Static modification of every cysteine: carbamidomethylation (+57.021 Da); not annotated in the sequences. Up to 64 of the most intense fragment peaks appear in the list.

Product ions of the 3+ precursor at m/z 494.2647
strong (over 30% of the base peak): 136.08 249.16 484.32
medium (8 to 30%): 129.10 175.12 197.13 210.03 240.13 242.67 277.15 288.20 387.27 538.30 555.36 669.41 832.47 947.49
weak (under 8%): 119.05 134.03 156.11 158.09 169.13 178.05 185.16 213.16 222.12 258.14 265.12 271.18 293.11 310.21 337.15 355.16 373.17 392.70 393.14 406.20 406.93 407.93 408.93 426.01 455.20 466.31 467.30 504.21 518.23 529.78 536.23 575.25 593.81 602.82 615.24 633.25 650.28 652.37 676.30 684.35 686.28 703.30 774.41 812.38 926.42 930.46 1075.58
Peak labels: 175.12 (y1 +R) | 288.20 (y2 +L) | 387.27 (y3 +V) | 484.32 (y4 +P) | 242.67 (y4^2+) | 555.36 (y5 +A) | 669.41 (y6 +N) | 832.47 (y7 +Y) | 947.49 (y8 +D) | 538.30 (y9^2+ +K) | 602.82 (y10^2+ +E) | 684.35 (y11^2+ +Y) | 277.15 (b2 +LY) | 406.20 (b3 +E) | 812.38 (b6 +KDY) | 926.42 (b7 +N) | 158.09 (y1-17) | 271.18 (y2-17) | 467.30 (y4-17) | 652.37 (y6-17) | 930.46 (y8-17) | 529.78 (y9-17^2+) | 593.81 (y10-18^2+) | 455.20 (b7-17^2+) | 249.16 (a2) | 169.13 (internal-PV-28) | 185.16 (internal-VL-28) | 197.13 (internal-PV) | 213.16 (internal-VL) | 240.13 (internal-EK-18) | 258.14 (internal-EK) | 265.12 (internal-YE-28) | 293.11 (internal-YE) | 310.21 (internal-PVL) | 355.16 (internal-EKD-18) | 373.17 (internal-EKD) | 393.14 (internal-DYN) | 536.23 (internal-YEKD) | 136.08 (immonium Y)
Possible peptides:
* LYEKDYNAPVLR	secure
Mods: none; Chemical formula: C68H105N17O20; Matched intensity: 83%; Protein match: Large ribosomal subunit protein bL25 beta domain-containing protein (CHLRE_02g081450v5, A0A2K3E0K7); Location: 347-358; Species: Chlamydomonas reinhardtii; Measured neutral mass: 1479.772 Da

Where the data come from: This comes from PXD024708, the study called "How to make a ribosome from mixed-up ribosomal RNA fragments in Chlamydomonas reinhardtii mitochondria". Material from Chlamydomonas reinhardtii was analysed. The study characterises the mitochondrial ribosome of the green alga Chlamydomonas reinhardtii by biochemistry, cryo-EM, cryo-ET and amiRNA knockdowns. Mitoribosomes were isolated from purified mitochondria by sucrose density gradients, and gradient fractions were analysed by nanoLC-MS/MS to identify their protein composition. Only one run is deposited here. Enzymatic digestion was performed using trypsin. Analysis was carried out on Q Exactive.